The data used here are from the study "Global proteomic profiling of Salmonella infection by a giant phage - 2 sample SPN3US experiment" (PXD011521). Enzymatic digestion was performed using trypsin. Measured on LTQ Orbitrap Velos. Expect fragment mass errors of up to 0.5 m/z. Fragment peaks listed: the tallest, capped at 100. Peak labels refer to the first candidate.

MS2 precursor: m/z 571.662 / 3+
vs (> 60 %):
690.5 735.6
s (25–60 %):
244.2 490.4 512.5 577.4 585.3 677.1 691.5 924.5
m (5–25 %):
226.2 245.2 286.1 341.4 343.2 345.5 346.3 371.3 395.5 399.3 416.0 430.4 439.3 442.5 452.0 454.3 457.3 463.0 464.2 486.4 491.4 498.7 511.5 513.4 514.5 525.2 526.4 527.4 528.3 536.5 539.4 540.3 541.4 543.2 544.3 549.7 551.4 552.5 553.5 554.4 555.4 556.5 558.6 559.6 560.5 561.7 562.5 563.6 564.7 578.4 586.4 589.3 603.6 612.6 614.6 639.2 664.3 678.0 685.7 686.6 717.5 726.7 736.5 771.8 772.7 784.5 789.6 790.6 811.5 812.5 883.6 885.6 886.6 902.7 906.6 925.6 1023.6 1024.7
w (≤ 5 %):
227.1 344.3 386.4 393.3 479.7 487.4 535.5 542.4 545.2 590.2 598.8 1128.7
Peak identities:
y2+ +PK	244.2
y3+ +V	343.2
y4+ +F	490.4
y5+ +S	577.4
y6+ +L	690.5
y7+ +V	789.6
y7++	395.5
y8+ +L	902.7
y8++	452.0
y10+ +PQ[+0.9840]	1128.7
b3+ +VAD	286.1
b4+ +L	399.3
b5+ +S	486.4
b6+ +V	585.3
b8+ +PQ[+0.9840]	811.5
b9+ +L	924.5
b9++	463.0
b10+ +V	1023.6
b10++	512.5
b12++ +LS	612.6
b14++ +FV	735.6
y2-H2O+	226.2
y8-NH3+	885.6
b13-H2O++	677.1
b14-H2O++	726.7
y4+ iso1	491.4
y5+ iso1	578.4
b6+ iso1	586.4
y6+ iso1	691.5
y7+ iso1	790.6
b8+ iso1	812.5
y8-NH3+ iso1	886.6
b9+ iso1	925.6
b10+ iso1	1024.7
Putative IDs:
* VADLSVPQ[+0.9840]LVLSFVPK: 98%
Modified residues: deamidation on Q8
Elemental formula: C81H133N17O23
Share of listed intensity explained: 60%
Backbone bonds with an ion: 11 of 15
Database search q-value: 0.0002
Observed mass: 1711.964 Da
Order taken from the database: V1-D3, P7-Q8, P15-K16